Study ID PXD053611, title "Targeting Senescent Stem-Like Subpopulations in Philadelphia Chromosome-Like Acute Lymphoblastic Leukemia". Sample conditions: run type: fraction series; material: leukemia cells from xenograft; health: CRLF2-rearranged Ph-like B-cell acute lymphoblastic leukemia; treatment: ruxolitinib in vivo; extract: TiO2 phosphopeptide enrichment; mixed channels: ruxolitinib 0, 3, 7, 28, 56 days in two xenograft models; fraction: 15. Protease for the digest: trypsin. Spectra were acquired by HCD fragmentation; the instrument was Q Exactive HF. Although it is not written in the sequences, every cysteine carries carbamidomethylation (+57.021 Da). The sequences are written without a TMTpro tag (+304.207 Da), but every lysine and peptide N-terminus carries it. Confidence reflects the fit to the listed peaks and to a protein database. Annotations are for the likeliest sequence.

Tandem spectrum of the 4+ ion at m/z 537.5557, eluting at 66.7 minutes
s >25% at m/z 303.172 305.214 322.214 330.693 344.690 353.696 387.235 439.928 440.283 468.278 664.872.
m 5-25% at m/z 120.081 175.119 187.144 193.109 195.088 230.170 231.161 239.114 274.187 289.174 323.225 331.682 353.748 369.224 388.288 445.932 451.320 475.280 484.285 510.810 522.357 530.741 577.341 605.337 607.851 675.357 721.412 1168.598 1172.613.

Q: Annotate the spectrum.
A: b1 at 468.278, b2²⁺ at 303.172, b3-H2O²⁺ at 344.690, b3²⁺ at 353.696, a1 at 440.283, cleaved tag at 305.214, y9²⁺ at 664.872, y3²⁺ at 353.748, y1 at 451.320, b2 at 605.337, a2 at 577.341, y6²⁺ at 510.810, y8²⁺ at 607.851, y10²⁺ at 721.412, internal HT at 239.114, internal GH at 195.088

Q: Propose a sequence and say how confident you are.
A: YHTINGHNAEVRK (99%)

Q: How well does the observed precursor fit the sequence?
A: Calculated m/z: 537.5546; error: +2.1 ppm.

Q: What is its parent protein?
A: Heterogeneous nuclear ribonucleoproteins A2/B1 (Hnrnpa2b1, O88569), residues 174 to 186.